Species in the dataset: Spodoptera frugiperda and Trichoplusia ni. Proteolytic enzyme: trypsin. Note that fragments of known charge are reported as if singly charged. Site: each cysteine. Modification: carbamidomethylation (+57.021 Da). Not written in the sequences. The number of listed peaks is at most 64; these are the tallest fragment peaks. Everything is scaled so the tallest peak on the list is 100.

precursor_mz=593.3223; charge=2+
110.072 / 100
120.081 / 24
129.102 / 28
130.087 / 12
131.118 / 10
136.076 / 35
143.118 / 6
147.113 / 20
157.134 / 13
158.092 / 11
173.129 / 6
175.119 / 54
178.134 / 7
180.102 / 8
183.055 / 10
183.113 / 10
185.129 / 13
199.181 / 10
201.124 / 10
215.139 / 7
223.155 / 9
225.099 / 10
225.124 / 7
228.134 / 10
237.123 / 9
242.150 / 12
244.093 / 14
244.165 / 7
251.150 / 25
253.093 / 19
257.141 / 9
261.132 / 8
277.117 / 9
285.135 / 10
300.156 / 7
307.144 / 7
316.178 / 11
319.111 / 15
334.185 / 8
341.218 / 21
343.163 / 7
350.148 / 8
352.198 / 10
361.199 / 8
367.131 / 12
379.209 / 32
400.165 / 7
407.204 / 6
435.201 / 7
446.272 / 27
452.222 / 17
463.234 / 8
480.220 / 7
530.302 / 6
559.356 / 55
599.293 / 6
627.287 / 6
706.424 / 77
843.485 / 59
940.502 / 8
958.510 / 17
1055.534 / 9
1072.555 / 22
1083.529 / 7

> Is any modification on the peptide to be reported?
No, there is none to report.

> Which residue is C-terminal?
Arginine, R.

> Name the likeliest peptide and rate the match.
INDHFLSLAR (0.99)

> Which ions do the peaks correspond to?
110.072 = H immonium, 120.081 = F immonium, 157.134 = int(LA-CO), 158.092 = y1-NH3+, 173.129 = int(LS-CO), 175.119 = y1+, 183.113 = int(LS-H2O), 185.129 = int(LA), 201.124 = int(LS), 225.099 = int(DH-CO), 228.134 = b2+, 253.093 = int(DH), 257.141 = int(HF-CO), 285.135 = int(HF), 343.163 = b3+, 446.272 = y4+, 452.222 = a4+, 480.220 = b4+, 559.356 = y5+, 599.293 = a5+, 627.287 = b5+, 706.424 = y6+, 843.485 = y7+, 958.510 = y8+, 1055.534 = y9-NH3+, 1072.555 = y9+

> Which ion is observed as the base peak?
The ion H immonium gives the peak at m/z 110.072; it corresponds to the immonium ion of histidine.

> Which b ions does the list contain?
b2, b3, b4 and b5.

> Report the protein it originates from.
26S proteasome non-ATPase regulatory subunit 2 (LOC118269022, A0A2H1VIA1, Spodoptera frugiperda), residues 301 to 310 (other genes whose proteins hold it: 3).

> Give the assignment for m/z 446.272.
The peak at m/z 446.272 comes from y4+, that is, the last 4 residues (SLAR), charge 1+.